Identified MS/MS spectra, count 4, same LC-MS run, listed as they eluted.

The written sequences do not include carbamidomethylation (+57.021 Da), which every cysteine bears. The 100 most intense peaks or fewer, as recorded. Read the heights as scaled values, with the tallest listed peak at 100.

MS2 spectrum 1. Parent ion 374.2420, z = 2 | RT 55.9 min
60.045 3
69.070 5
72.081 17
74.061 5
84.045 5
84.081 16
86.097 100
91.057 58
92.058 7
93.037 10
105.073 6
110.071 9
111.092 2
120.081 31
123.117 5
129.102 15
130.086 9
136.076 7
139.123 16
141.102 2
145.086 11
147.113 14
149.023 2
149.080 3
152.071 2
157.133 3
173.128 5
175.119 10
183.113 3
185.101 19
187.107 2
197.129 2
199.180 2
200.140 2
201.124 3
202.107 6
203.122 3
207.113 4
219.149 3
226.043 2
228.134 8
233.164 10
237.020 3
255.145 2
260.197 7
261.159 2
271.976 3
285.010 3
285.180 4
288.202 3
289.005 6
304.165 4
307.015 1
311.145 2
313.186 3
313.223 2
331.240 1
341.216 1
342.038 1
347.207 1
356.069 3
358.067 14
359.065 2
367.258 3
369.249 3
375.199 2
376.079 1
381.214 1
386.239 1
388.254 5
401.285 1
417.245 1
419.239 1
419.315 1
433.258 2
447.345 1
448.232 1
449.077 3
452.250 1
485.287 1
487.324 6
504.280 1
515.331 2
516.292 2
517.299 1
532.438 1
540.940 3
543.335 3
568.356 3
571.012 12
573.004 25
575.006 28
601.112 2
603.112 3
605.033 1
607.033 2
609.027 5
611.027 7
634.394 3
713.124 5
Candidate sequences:
1. IFVGALK: 0.99
Precursor mass error: +0.5 ppm; Explained intensity: 38%; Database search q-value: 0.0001; From protein: Putative heterogeneous nuclear ribonucleoprotein (A0A3Q0KF16)
Explained peaks:
72.081 imm. V
84.081 imm. K-NH3
86.097 imm. L/I
120.081 imm. F
129.102 y1-H2O
130.086 y1-NH3
147.113 y1
228.134 internal VGA
233.164 a2
260.197 y2
261.159 b2
304.165 internal FVG
313.223 y3-H2O
331.240 y3
341.216 internal VGAL
388.254 y4
417.245 b4
487.324 y5
634.394 y6

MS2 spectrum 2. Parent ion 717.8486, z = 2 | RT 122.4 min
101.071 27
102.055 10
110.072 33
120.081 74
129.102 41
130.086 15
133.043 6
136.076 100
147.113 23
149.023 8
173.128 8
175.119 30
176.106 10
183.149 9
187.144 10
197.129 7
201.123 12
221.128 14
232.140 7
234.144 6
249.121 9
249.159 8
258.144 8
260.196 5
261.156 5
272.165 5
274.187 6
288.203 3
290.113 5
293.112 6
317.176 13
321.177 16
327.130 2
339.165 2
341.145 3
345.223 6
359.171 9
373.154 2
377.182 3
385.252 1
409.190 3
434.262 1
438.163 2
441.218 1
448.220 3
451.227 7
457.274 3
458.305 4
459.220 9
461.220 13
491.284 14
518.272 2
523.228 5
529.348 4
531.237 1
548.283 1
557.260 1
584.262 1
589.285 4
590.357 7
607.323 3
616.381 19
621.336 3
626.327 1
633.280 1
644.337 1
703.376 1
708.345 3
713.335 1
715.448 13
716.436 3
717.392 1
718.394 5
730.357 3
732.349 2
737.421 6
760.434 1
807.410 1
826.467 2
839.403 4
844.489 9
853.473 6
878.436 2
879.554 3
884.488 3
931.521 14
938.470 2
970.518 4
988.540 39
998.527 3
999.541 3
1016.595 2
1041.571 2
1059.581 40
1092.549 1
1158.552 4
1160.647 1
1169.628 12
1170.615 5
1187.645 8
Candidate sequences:
1. GSYENFFVGISSK: 0.99
Precursor mass error: -0.0 ppm; Explained intensity: 38%; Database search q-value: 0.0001; From protein: long-chain-fatty-acid--CoA ligase (A0A3Q0KRY0)
Explained peaks:
102.055 imm. E
120.081 imm. F
129.102 y1-H2O
130.086 y1-NH3
136.076 imm. Y
147.113 y1
234.144 y2
258.144 internal GIS
290.113 b3-H2O
321.177 y3
409.190 internal NFF
434.262 y4
491.284 y5
590.357 y6
737.421 y7
884.488 y8
998.527 y9

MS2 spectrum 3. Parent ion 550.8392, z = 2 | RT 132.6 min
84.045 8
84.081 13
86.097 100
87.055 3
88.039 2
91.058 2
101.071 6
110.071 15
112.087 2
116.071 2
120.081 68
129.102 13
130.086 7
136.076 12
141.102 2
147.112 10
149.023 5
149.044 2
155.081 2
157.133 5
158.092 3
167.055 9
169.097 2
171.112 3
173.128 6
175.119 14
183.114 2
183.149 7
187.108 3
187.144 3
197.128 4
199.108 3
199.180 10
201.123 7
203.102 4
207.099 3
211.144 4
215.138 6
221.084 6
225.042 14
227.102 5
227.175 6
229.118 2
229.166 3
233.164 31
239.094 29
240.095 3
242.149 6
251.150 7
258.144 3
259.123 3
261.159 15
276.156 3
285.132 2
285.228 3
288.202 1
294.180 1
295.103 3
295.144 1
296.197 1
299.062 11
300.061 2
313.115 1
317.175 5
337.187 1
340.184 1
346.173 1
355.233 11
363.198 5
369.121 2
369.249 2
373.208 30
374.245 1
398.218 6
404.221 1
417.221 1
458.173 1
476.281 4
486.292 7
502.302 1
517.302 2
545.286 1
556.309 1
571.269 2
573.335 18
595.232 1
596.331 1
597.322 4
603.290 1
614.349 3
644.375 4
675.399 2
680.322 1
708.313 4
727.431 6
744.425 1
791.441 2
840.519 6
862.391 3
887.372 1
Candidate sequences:
1. LFLIQLPEK: 0.99
Precursor mass error: -0.3 ppm; Explained intensity: 57%; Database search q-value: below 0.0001; From protein: Cleavage and polyadenylation specificity factor subunit 5 (A0A5K4FBL2)
Explained peaks:
84.045 imm. E-H2O
84.081 imm. K-NH3
86.097 imm. L/I
101.071 imm. Q
120.081 imm. F
129.102 y1-H2O
130.086 y1-NH3
147.112 y1
183.149 internal LP-CO
199.108 internal PE-CO
199.180 internal LI-CO
211.144 internal LP
227.102 internal PE
227.175 internal LI
233.164 a2
242.149 internal IQ
258.144 y2-H2O
261.159 b2
276.156 y2
340.184 internal LPE
355.233 internal LIQ
373.208 y3
374.245 b3
486.292 y4
502.302 internal FLIQ
596.331 y5-H2O
597.322 y5-NH3
614.349 y5
727.431 y6
840.519 y7

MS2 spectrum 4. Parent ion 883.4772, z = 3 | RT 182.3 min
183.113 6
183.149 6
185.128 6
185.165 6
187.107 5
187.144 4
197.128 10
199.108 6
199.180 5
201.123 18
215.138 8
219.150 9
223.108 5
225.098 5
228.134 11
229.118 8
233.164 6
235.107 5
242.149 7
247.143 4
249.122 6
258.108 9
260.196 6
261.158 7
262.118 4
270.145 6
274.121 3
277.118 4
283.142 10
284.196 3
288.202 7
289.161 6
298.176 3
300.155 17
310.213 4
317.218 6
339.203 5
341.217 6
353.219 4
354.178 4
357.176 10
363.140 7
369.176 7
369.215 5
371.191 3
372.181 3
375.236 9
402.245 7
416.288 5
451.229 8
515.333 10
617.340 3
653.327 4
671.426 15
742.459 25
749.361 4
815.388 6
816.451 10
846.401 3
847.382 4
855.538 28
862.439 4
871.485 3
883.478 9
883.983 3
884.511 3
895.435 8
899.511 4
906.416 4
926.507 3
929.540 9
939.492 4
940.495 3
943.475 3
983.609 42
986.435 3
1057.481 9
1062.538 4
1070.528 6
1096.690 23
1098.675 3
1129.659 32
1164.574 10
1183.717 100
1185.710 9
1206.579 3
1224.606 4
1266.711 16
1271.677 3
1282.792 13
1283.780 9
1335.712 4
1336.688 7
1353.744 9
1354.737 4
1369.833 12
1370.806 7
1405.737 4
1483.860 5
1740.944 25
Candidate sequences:
1. VAADIFYQPQSDKEAEILTIVGLK: 0.90
Precursor mass error: -0.4 ppm; Explained intensity: 10%; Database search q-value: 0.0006; From protein: Protein regulator of cytokinesis 1 (A0A5K4F169)
Explained peaks:
242.149 b3
260.196 y2
317.218 y3
357.176 b4
416.288 y4
617.340 b6
883.478 prec^3
926.507 y17-NH3^2
1185.710 y11
1740.944 y16

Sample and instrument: The sample originates from Schistosoma mansoni. Recorded for this sample: material: male head; time: adult, 45 days after mouse infection; sex: male. The proteins underwent trypsin digestion.